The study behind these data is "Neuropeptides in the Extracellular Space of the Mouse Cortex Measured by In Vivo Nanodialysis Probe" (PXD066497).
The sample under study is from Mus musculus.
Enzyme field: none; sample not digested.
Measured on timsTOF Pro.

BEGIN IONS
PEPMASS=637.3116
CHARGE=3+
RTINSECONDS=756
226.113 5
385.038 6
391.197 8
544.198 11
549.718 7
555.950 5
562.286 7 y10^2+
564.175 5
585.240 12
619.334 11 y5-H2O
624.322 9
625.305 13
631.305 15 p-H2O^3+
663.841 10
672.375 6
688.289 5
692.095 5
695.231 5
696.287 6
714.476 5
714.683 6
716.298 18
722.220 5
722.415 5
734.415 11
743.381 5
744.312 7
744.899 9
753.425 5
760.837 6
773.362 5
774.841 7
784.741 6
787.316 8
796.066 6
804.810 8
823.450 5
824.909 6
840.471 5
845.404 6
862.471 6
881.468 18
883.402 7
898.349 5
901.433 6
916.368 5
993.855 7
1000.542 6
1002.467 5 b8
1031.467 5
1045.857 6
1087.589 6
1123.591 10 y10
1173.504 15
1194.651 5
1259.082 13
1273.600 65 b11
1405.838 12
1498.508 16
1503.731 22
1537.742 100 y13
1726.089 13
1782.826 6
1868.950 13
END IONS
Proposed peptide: VSWNWNSKDVGPHRDL
Probability correct: 0.60
Lower-ranked matches: none of these 0.40